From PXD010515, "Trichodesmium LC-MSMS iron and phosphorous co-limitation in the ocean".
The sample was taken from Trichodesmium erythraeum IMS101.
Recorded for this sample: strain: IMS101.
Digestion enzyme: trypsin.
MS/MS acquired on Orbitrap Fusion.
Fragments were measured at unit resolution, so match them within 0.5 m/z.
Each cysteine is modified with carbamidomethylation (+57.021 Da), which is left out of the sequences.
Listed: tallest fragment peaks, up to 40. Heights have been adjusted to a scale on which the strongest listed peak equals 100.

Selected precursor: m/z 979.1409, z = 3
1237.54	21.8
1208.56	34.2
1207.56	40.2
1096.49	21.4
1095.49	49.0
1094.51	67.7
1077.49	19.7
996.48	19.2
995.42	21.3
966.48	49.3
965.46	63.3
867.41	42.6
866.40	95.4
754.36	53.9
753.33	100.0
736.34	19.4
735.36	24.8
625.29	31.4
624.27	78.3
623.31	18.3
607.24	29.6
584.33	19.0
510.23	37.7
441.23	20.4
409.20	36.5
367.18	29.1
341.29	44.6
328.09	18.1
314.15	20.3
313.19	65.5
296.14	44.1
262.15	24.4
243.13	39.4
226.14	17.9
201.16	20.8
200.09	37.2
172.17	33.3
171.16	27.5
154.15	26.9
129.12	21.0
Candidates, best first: {"QALAEQEENKIEESELEVIENTFDK": "fairly high, 90%"}
PTMs: none
Monoisotopic mass: 2934.3982 Da
Mass error: +0.9 ppm
Cleavages seen: 11 of 24
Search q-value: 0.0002
Order not shown by the fragments: Q1-A2, A4-E15, D24-K25
Labelled peaks:
1237.54	21.8 <b11-NH3>
1208.56	34.2 <y10 isotope>
1207.56	40.2 <y10>
1096.49	21.4 <unassigned>
1095.49	49.0 <y9 isotope>
1094.51	67.7 <y9>
1077.49	19.7 <y9-NH3>
996.48	19.2 <unassigned>
995.42	21.3 <b9-H2O>
966.48	49.3 <y8 isotope>
965.46	63.3 <y8>
867.41	42.6 <y7 isotope>
866.40	95.4 <y7>
754.36	53.9 <y6 isotope>
753.33	100.0 <y6>
736.34	19.4 <unassigned>
735.36	24.8 <y6-H2O>
625.29	31.4 <y5 isotope>
624.27	78.3 <y5>
623.31	18.3 <b6-H2O>
607.24	29.6 <y5-NH3>
584.33	19.0 <unassigned>
510.23	37.7 <y4>
441.23	20.4 <unassigned>
409.20	36.5 <y3>
367.18	29.1 <b4-NH3>
341.29	44.6 <unassigned>
328.09	18.1 <unassigned>
314.15	20.3 <unassigned>
313.19	65.5 <b3>
296.14	44.1 <b3-NH3>
262.15	24.4 <y2>
243.13	39.4 <unassigned>
226.14	17.9 <unassigned>
201.16	20.8 <unassigned>
200.09	37.2 <b2>
172.17	33.3 <a2>
171.16	27.5 <unassigned>
154.15	26.9 <unassigned>
129.12	21.0 <y1-H2O>